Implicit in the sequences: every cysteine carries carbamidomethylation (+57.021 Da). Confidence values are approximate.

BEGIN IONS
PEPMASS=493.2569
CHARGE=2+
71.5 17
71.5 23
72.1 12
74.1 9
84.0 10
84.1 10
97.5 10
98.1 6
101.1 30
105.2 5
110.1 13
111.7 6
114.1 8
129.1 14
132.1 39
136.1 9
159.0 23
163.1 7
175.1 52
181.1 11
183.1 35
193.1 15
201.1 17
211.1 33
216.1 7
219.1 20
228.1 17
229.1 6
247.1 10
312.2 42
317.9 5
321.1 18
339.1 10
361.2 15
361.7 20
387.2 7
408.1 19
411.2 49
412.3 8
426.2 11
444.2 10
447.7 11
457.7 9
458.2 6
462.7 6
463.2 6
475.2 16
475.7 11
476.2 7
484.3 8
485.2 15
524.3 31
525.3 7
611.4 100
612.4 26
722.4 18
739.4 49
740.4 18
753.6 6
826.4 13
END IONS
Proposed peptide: (+42.01)-RLDPSEAR
Certainty: fairly confident, 85%
Elemental formula: C40H68N14O15
Calculated mass: 984.4989 Da
Precursor mass error: +0.4 ppm
Matched intensity: 29%
Bond coverage: 4 of 7
Identified fragments: b5 (611.4); y1 (175.1); b2 (312.2); b4 (524.3); b5 13C (612.4); b6-H2O (722.4); y2-H2O (228.1); precursor-H2O^2 (484.3); b4 13C (525.3)

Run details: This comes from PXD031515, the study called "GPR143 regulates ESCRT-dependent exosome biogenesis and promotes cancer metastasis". Organism: Homo sapiens. MS/MS acquired on Q Exactive. The fragment scans are low resolution (about ±0.5 m/z).